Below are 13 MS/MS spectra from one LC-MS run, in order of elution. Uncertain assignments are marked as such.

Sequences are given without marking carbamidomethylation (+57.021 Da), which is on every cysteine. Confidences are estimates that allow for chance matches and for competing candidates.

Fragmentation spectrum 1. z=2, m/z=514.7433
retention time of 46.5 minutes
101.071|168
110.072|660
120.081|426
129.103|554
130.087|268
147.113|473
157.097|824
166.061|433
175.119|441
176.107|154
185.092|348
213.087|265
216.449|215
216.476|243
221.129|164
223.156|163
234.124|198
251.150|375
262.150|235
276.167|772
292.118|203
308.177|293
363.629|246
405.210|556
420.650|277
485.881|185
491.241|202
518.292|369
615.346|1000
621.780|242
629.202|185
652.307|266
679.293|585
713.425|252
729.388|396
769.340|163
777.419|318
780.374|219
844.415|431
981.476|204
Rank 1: FTQFQDSR
Match confidence: 90%
Other candidates: none
Mods: none | Monoisotopic mass: 1027.4723 Da | Share of listed intensity explained: 14% | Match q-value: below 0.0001 | Organism: Homo sapiens | Neutral mass: 1027.472 Da | Order not fixed by the main ion series: F1-T2, Q3-Q5
Explained peaks: imm. Q = 101.071, imm. F = 120.081, y1 = 175.119, a2 = 221.129, y2 = 262.150, b5 = 652.307, y6 = 780.374
Likely co-fragmented peptide: SPDCTHDNPLETR [z=3] - b2 = 185.092, y2 = 276.167, y3 = 405.210, y4 = 518.292, y5 = 615.346, y6 = 729.388, y7 = 844.415, y8 = 981.476

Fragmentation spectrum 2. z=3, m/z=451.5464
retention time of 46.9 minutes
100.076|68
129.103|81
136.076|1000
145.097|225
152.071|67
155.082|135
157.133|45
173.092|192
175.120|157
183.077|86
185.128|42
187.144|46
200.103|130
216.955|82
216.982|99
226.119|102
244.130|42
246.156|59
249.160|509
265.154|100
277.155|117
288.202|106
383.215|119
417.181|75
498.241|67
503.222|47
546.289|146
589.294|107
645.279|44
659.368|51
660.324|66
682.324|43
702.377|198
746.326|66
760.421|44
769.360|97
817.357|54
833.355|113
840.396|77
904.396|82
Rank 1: YLATASTM[Oxidation]DHAR
Match confidence: 99%
Other candidates: none
Mods: oxidation on M8 | Monoisotopic mass: 1351.6190 Da | Share of listed intensity explained: 71% | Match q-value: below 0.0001 | Organism: Homo sapiens | Neutral mass: 1351.617 Da | Order not fixed by the main ion series: Y1-L2
Explained peaks: imm. Y = 136.076, int. AT-28 = 145.097, int. AT-18 = 155.082, int. LA-28 = 157.133, int. AT = 173.092, y1 = 175.120, int. LA = 185.128, int. ATA-18 = 226.119, int. ATA = 244.130, y2 = 246.156, a2 = 249.160, b2 = 277.155, y3 = 383.215, y7^2 = 417.181, y4 = 498.241, y9^2 = 503.222, b6-18 = 589.294, y5 = 645.279, y6-64 = 682.324, y6 = 746.326, y7-64 = 769.360, y7 = 833.355, y8-64 = 840.396, y8 = 904.396

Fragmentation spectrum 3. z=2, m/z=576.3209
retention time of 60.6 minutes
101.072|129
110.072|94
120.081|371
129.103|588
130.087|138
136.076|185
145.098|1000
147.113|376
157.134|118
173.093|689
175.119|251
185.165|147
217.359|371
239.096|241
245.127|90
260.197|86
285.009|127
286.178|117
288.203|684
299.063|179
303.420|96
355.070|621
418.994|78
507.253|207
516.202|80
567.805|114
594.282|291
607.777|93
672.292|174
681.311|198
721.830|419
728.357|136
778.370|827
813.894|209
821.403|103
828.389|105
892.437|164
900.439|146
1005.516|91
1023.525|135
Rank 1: KGTEELYAIK
Match confidence: 90%
Other candidates: none
Mods: none | Monoisotopic mass: 1150.6234 Da | Share of listed intensity explained: 19% | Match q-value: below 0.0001 | Organism: Homo sapiens | Neutral mass: 1150.627 Da | Order not fixed by the main ion series: G2-Y7
Explained peaks: y1-18 = 129.103, y1-17 = 130.087, imm. Y = 136.076, y1 = 147.113, y2 = 260.197, precursor-17^2 = 567.805, b7 = 821.403, b8 = 892.437, b9 = 1005.516, y9 = 1023.525
Likely co-fragmented peptide: TALVERDDFSSGTSSR [z=3] - b2 = 173.093, y1 = 175.119, b3 = 286.178, y5 = 507.253, y6 = 594.282, y7 = 681.311, b8 = 900.439

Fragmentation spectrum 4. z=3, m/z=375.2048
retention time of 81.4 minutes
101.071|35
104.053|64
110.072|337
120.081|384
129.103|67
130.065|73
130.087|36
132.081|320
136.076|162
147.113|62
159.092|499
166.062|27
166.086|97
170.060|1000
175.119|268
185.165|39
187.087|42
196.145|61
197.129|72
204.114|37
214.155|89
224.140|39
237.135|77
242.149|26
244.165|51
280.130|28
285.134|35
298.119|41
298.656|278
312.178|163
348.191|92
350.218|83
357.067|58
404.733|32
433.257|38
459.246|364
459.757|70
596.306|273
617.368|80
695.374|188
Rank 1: WQIVHFHR as its M+1 isotope
Match confidence: 90%
Other candidates: none
Mods: none | Monoisotopic mass: 1121.5883 Da | Share of listed intensity explained: 56% | Neutral mass: 1122.593 Da (M+1 peak) | Order not fixed by the main ion series: W1-Q2
Explained peaks: imm. Q = 101.071, imm. H = 110.072, imm. F = 120.081, imm. W = 159.092, y1 = 175.119, int. QI-28 = 214.155, int. VH = 237.135, int. QI = 242.149, int. HF = 285.134, b2-17 = 298.119, y4^2 = 298.656, y2 = 312.178, y5^2 = 348.191, int. IVH = 350.218, y6^2 = 404.733, y3 = 459.246, y4 = 596.306, y5 = 695.374

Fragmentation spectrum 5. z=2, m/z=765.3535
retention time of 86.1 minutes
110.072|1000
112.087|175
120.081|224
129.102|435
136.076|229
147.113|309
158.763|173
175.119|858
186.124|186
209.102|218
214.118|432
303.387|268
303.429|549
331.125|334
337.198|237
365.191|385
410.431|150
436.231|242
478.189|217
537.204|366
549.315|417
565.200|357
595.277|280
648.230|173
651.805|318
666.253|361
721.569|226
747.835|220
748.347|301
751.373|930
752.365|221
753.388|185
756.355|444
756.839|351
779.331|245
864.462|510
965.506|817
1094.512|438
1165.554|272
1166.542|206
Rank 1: [Gln->pyro-Glu]-QDSNHTIGVEFGSR
Match confidence: 90%
Other candidates: none
Mods: cyclisation to pyroglutamate on the N-terminus | Monoisotopic mass: 1528.6906 Da | Share of listed intensity explained: 50% | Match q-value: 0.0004 | Organism: Homo sapiens | Neutral mass: 1528.692 Da | Order not fixed by the main ion series: Q1-H5, G8-V9, E10-S13
Explained peaks: imm. H = 110.072, imm. R-17 = 112.087, imm. F = 120.081, y1 = 175.119, a5 = 537.204, b5 = 565.200, y5 = 595.277, b6-18 = 648.230, b6 = 666.253, y7 = 751.373, precursor-18^2 = 756.355, precursor-17^2 = 756.839, b7 = 779.331, y8 = 864.462, y9 = 965.506

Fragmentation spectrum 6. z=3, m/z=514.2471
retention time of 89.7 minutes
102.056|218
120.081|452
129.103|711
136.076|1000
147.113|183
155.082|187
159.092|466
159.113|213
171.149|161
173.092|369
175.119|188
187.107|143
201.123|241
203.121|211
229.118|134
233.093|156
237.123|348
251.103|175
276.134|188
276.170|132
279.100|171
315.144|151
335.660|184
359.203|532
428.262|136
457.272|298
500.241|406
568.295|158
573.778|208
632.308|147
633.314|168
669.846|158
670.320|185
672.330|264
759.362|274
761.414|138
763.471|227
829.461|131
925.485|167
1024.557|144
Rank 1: YDLDFKSPTDPSR
Match confidence: 90%
Other candidates: none
Mods: none | Monoisotopic mass: 1539.7205 Da | Share of listed intensity explained: 30% | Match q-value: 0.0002 | Organism: Homo sapiens | Neutral mass: 1539.719 Da | Order not fixed by the main ion series: Y1-D2, L3-K6, P8-D10, P11-S12
Explained peaks: imm. F = 120.081, imm. Y = 136.076, y1 = 175.119, a2 = 251.103, b2 = 279.100, y3 = 359.203, y6 = 672.330, y7 = 759.362

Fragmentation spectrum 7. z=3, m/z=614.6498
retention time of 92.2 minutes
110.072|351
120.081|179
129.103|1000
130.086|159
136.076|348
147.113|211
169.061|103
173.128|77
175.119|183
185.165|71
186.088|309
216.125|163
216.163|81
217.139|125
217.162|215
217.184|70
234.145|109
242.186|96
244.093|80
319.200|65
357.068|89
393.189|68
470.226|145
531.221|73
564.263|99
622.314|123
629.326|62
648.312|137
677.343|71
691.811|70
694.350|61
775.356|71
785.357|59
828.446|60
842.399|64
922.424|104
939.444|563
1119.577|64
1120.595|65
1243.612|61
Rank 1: IKDFANTIPGHGGIMDR
Match confidence: 90%
Other candidates: none
Mods: none | Monoisotopic mass: 1840.9254 Da | Share of listed intensity explained: 31% | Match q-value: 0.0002 | Neutral mass: 1840.928 Da | Order not fixed by the main ion series: I1-K2, D3-I8, G12-D16
Explained peaks: imm. H = 110.072, imm. F = 120.081, y1 = 175.119, b2 = 242.186, y7^2 = 393.189, y9^2 = 470.226, y6 = 648.312, y8 = 842.399, y9-17 = 922.424, y9 = 939.444

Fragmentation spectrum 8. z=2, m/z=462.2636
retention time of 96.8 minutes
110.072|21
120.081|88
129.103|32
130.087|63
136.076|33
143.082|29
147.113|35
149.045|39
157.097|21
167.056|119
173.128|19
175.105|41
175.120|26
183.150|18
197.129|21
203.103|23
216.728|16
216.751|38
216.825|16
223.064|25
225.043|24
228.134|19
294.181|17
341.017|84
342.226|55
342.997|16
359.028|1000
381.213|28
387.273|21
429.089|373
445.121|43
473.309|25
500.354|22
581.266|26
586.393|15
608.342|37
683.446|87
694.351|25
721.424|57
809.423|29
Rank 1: TTLNISFK
Match confidence: 90%
Other candidates: none
Mods: none | Monoisotopic mass: 922.5124 Da | Share of listed intensity explained: 14% | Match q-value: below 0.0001 | Organism: Homo sapiens | Neutral mass: 922.513 Da | Order not fixed by the main ion series: N4-I5
Explained peaks: imm. F = 120.081, y1-18 = 129.103, y1-17 = 130.087, y1 = 147.113, b2 = 203.103, y2 = 294.181, y3 = 381.213, y5 = 608.342, y6 = 721.424

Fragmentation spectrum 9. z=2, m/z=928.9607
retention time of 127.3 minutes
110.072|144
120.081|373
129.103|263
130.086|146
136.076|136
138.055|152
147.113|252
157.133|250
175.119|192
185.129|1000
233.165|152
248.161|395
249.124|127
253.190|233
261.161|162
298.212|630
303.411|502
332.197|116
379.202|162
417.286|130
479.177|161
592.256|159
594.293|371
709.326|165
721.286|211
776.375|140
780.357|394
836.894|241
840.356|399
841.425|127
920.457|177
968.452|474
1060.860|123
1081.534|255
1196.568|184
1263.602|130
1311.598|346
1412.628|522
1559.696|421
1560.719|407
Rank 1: LAIFTDDIKMDSQMTK
Match confidence: 99%
Other candidates: none
Mods: none | Monoisotopic mass: 1855.9060 Da | Share of listed intensity explained: 76% | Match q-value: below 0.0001 | Organism: Homo sapiens | Neutral mass: 1855.907 Da | Order not fixed by the main ion series: L1-A2, S12-Q13
Explained peaks: imm. F = 120.081, y1-18 = 129.103, y1-17 = 130.086, y1 = 147.113, a2 = 157.133, b2 = 185.129, int. IF-28 = 233.165, y2 = 248.161, int. FT = 249.124, int. IF = 261.161, b3 = 298.212, int. AIF = 332.197, y3 = 379.202, int. FTDD = 479.177, y5 = 594.293, y6 = 709.326, b7 = 776.375, y13^2 = 780.357, y14^2 = 836.894, y7 = 840.356, precursor-17^2 = 920.457, y8 = 968.452, y9 = 1081.534, y10 = 1196.568, y11 = 1311.598, y12 = 1412.628, y13 = 1559.696

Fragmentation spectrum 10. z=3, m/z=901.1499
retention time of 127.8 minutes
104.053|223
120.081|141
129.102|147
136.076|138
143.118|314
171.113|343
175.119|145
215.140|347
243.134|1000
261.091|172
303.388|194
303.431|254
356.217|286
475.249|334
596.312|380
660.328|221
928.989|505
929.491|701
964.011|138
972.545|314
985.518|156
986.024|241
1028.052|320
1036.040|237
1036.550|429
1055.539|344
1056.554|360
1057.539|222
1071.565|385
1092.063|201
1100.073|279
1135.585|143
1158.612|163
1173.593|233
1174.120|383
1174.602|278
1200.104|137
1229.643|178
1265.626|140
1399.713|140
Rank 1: IEIFQTLPVREPSPPSIHGQPSSGK
Match confidence: 90%
Other candidates: none
Mods: none | Monoisotopic mass: 2700.4235 Da | Share of listed intensity explained: 52% | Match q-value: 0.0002 | Organism: Homo sapiens | Neutral mass: 2700.428 Da | Order not fixed by the main ion series: I1-E2, P8-S13, P14-H18, G19-Q20, P21-K25
Explained peaks: imm. F = 120.081, y1-18 = 129.102, a2 = 215.140, b2 = 243.134, b3 = 356.217, y5 = 475.249, y12^2 = 596.312, y7 = 660.328, y18^2 = 928.989, y18^2 iso1 = 929.491, y19^2 = 985.518, y19^2 iso1 = 986.024, y20^2 = 1036.040, y20^2 iso1 = 1036.550, y21^2 = 1100.073, y22^2 = 1173.593, y12-17 = 1174.602

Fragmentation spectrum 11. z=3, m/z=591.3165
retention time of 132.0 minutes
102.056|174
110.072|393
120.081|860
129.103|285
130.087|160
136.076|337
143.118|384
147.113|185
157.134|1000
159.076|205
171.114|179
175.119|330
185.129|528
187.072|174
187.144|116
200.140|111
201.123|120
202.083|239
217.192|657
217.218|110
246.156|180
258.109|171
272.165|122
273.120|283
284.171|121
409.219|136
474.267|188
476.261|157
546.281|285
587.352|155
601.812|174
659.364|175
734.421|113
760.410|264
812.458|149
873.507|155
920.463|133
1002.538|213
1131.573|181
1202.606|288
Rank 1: ALNSALAEEITLHYAR
Match confidence: 99%
Other candidates: none
Mods: none | Monoisotopic mass: 1770.9264 Da | Share of listed intensity explained: 53% | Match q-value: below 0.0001 | Organism: Homo sapiens | Neutral mass: 1770.928 Da | Order not fixed by the main ion series: A1-L2, N3-L6, E9-I10
Explained peaks: imm. E = 102.056, imm. H = 110.072, imm. Y = 136.076, a2 = 157.134, int. SA = 159.076, y1 = 175.119, b2 = 185.129, int. NS = 202.083, y2 = 246.156, int. NSA = 273.120, y3 = 409.219, y4 = 546.281, y10^2 = 601.812, y5 = 659.364, y6 = 760.410, y8 = 1002.538, y9 = 1131.573, y10 = 1202.606

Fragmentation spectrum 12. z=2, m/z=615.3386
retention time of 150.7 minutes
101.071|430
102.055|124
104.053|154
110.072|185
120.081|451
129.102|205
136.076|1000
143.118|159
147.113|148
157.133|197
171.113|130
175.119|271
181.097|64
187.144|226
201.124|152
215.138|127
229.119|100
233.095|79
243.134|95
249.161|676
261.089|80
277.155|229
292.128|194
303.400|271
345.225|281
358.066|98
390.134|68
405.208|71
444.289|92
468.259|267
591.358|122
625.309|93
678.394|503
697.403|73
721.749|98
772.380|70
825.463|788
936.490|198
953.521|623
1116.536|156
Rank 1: LYQFSFVGLR
Match confidence: 99%
Other candidates: none
Mods: none | Monoisotopic mass: 1228.6604 Da | Share of listed intensity explained: 69% | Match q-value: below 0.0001 | Organism: Homo sapiens | Neutral mass: 1228.663 Da | Order not fixed by the main ion series: L1-Y2, G8-L9
Explained peaks: imm. Q = 101.071, imm. F = 120.081, imm. Y = 136.076, int. GL-28 = 143.118, int. GL = 171.113, y1 = 175.119, a2 = 249.161, b2 = 277.155, int. YQ = 292.128, y3 = 345.225, y4 = 444.289, y8-18^2 = 468.259, y5 = 591.358, y6 = 678.394, y7 = 825.463, y8-17 = 936.490, y8 = 953.521

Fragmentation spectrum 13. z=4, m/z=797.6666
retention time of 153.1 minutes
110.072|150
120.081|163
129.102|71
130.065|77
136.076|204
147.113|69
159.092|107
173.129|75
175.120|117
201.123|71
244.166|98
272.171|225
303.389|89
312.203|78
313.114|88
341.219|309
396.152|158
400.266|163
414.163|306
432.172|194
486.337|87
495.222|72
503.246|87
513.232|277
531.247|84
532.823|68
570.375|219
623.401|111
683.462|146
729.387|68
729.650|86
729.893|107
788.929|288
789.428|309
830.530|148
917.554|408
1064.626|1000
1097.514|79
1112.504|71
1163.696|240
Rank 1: WSPGHLLSPGHQEHDIETPYGLLHVVIR
Match confidence: 60%
Other candidates: none
Neutral mass: 3186.637 Da
Explained peaks: imm. H = 110.072, imm. Y = 136.076, imm. W = 159.092, y1 = 175.120, y5^2 = 312.203, y4 = 486.337, y5 = 623.401, y26^4 = 729.387
Likely co-fragmented peptide: ESNTVFSFLGLKPR [z=2] - y2 = 272.171, y3 = 400.266, b4 = 432.172, y5 = 570.375, y7 = 830.530, y8 = 917.554, y9 = 1064.626, y10 = 1163.696

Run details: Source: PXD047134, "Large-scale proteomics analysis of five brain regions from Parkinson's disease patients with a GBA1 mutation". The sample under study is from Homo sapiens. Sample conditions: material: brain tissue; clinical group: idiopathic Parkinson's disease. Protein digestion was performed with trypsin. MS/MS on Q Exactive HF, fragmentation by HCD.